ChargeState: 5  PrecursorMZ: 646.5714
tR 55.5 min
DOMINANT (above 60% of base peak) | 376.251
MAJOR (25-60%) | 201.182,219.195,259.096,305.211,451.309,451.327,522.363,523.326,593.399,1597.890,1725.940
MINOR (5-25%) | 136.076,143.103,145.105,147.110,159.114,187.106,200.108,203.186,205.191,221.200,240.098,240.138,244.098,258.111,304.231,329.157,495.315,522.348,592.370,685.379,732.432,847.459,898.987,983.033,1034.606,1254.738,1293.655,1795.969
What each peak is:
m/z 376.251: b1
m/z 523.326: b2
m/z 593.399: y3
m/z 451.327: y1
m/z 1725.940: b10
m/z 1597.890: b9
m/z 685.379: b7++
m/z 495.315: a2
m/z 898.987: b11++
m/z 522.348: y2
m/z 258.111: internal QE
m/z 983.033: b13-H2O++
m/z 1034.606: y7
m/z 592.370: a3
m/z 1254.738: b6
m/z 240.098: internal QE-H2O
First choice: [iTRAQ8plex]-AFPSK[iTRAQ8plex]DDLDQAVSVLAQEIAAK[iTRAQ8plex]
How sure: 0.90
Could also be: none
Chemical formula: C123[13C]21H238N35[15N]3O44; Theoretical neutral mass: 3227.8170 Da; Precursor error: +1.1 ppm; Intensity explained: 48%; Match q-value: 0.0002

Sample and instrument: Taxonomy: Arachis hypogaea. Recorded for this sample: run type: fraction series; material: shell; extract: high-pH reversed-phase peptide fraction; itraq channels: mixed treatment conditions. Enzymatic digestion was performed using trypsin. Data were collected on TripleTOF 5600.